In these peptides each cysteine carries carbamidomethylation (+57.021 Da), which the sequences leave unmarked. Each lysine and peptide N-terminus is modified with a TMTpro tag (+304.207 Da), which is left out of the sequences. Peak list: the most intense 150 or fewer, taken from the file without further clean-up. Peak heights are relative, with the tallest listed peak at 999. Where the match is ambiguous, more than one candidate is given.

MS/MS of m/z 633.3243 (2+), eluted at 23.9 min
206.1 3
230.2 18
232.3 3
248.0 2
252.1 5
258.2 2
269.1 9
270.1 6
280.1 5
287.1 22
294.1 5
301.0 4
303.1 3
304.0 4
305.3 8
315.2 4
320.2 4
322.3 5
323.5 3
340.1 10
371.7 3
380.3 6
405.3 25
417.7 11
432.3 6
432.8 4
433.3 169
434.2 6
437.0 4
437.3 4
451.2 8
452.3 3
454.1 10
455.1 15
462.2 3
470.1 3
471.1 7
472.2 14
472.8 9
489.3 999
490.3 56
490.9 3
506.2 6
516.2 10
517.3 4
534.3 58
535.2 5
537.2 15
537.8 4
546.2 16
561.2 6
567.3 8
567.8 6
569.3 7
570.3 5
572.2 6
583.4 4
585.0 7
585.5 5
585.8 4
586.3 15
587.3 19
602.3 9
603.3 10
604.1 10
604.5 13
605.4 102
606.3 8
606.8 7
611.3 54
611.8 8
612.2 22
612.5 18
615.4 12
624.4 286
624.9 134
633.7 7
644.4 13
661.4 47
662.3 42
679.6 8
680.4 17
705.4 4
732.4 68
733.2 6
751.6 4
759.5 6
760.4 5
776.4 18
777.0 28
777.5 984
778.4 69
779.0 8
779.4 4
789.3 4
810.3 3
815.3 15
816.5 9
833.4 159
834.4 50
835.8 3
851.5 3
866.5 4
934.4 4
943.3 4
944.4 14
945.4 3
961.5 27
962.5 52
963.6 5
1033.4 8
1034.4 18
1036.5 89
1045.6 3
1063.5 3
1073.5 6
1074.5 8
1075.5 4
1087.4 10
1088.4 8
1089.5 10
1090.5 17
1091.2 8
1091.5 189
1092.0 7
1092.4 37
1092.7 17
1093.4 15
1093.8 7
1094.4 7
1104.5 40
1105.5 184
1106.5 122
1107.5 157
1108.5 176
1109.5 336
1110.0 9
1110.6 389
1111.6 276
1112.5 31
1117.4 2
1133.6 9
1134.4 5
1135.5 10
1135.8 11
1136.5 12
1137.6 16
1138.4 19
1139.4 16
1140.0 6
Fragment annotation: 489.3 is y4 | 661.4 is y6 | 732.4 is y7 | 833.4 is y8 | 433.3 is b1 | 534.3 is b2 | 605.4 is b3 | 777.5 is b5 | 834.4 is b6 | 962.5 is b7 | 1091.5 is b8 | 287.1 is y2-NH3 | 405.3 is a1 | 624.4 is precursor-H2O++ | 434.2 is b1 iso1 | 490.3 is y4 iso1 | 535.2 is b2 iso1 | 606.3 is b3 iso1 | 733.2 is y7 iso1 | 778.4 is b5 iso1 | 963.6 is b7 iso1
Proposed peptides:
1) QTAGDGQER (99%)
Chemical formula: C44[13C]7H85N15[15N]2O20
Calculated monoisotopic mass: 1264.6332 Da
Cleavages seen: 7 of 8
Measured neutral mass: 1264.634 Da
Residues whose order the peaks leave open: G4-D5

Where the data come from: The sample was obtained from Streptomyces formicae. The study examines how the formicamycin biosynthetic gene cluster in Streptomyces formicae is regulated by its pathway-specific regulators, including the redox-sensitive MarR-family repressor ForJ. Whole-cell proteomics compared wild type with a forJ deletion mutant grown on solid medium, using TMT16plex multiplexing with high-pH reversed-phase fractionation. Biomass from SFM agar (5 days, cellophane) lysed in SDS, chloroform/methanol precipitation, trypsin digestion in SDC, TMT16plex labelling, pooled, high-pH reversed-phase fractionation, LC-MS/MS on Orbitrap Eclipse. Experimental condition: material: whole-cell biomass; medium: SFM agar; time: 5 days growth. Proteolysis: trypsin. Peptides were fragmented with CID and the spectra were recorded on Orbitrap Eclipse. The fragment scans are low resolution (about ±0.5 m/z).